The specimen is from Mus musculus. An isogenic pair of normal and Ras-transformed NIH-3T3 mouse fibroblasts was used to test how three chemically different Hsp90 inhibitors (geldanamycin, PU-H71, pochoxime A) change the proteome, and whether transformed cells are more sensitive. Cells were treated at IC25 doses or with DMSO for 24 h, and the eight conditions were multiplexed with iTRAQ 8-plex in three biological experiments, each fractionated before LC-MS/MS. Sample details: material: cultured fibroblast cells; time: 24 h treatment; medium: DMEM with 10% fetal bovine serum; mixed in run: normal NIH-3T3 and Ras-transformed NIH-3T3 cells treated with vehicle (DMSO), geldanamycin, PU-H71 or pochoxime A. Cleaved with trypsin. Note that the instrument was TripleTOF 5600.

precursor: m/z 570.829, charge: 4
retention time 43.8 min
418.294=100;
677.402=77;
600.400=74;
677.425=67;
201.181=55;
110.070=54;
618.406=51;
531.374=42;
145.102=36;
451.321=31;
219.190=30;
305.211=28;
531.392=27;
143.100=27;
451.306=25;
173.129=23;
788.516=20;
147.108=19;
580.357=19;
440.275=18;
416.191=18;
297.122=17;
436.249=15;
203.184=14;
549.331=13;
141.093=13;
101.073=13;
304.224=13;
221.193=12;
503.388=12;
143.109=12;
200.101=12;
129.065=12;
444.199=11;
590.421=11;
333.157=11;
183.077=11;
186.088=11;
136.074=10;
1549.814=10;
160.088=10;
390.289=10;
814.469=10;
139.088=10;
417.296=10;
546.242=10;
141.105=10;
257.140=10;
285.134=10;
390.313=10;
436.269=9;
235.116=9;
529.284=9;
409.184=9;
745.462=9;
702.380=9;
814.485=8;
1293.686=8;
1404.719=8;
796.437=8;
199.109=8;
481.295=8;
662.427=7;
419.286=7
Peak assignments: y1 +K[iTRAQ8plex] = 451.321; y2 +E = 580.357; y3 +P = 677.425; y4 +H = 814.469; y8 = 1293.686; y11 +GAQ = 1549.814; b1 +[iTRAQ8plex]-L = 418.294; b2 +L = 531.374; b3 +S = 618.406; b5 +LG = 788.516; y9-NH3 = 1404.719; y9-H2O²⁺ = 702.380; b3-H2O = 600.400; a2 = 503.388; a3 = 590.421; int GA = 129.065; int AN = 186.088; int AQ = 200.101; int HP = 235.116; int FH-CO = 257.140; int FH = 285.134; int ANF = 333.157; int NFF = 409.184; int NFFH = 546.242; imm H = 110.070; tag ion = 305.211
Interpretation: [iTRAQ8plex]-LLSLGAQANFFHPEK[iTRAQ8plex]
Estimated confidence: confident, 99%
Could also be: nothing close
Modified residues: an iTRAQ 8-plex tag on the N-terminus and an iTRAQ 8-plex tag on K15; Chemical formula: C92[13C]14H166N26[15N]2O27; Matched intensity: 50%; Cleavages seen: 10 of 14; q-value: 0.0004; Measured neutral mass: 2279.287 Da